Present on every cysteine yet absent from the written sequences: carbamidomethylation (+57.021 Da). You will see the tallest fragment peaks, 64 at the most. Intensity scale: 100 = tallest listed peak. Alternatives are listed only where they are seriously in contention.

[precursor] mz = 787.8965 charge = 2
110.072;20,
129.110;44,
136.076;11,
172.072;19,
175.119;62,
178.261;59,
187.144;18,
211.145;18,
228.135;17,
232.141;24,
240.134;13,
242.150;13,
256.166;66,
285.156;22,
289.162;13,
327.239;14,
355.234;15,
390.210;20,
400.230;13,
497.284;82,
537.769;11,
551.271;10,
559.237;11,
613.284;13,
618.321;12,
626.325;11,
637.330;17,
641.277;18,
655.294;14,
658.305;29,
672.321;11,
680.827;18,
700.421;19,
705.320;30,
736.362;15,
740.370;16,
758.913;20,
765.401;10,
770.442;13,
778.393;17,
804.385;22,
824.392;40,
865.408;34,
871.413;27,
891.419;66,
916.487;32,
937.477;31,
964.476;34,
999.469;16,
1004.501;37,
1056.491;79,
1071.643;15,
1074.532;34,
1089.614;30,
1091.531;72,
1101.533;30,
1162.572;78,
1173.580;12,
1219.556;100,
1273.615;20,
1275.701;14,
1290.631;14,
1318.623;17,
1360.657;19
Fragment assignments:
| m/z | ion |
|---|---|
| 175.119 | y1 |
| 289.162 | y2 |
| 705.320 | y6 |
| 804.385 | y7 |
| 891.419 | y8 |
| 1004.501 | y9 |
| 1091.531 | y10 |
| 1162.572 | y11 |
| 1290.631 | y12 |
| 172.072 | b2 |
| 285.156 | b3 |
| 1273.615 | y12-NH3 |
Likeliest peptide: GNLQASLSVTADENR
Confidence in the match: 99%
PTMs: none
Formula: C63H107N21O26
Calculated monoisotopic mass: 1573.7696 Da
Matched intensity: 26%
Cleavages seen: 10 of 14
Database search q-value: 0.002
Source protein: Hypothetical conserved protein (RHE_CH01447, Q2KA86)
Organism: Rhizobium etli
Precursor neutral mass: 1573.778 Da
Order not shown by the fragments: G1-N2, T10-E13
Another precursor seems to contribute: AALVYGQMNEPPGAR, charge 2, m/z 787.39; its peaks: b3 256.166, b4 355.234, y4 400.230, y5 497.284, y6 626.325, y7 740.370, y8 871.413, y9 999.469, y10 1056.491, y11 1219.556, y12 1318.623

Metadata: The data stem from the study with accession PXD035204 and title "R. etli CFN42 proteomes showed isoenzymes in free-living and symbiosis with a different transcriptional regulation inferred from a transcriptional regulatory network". The origin of the sample is Rhizobium etli CFN 42. The sample: strain: CFN42; material: free-living cells; setting: free-living culture; time: 6 h growth; medium: minimal medium with ammonium chloride and succinate. Digest: trypsin. Fragmentation by HCD; spectra measured on LTQ.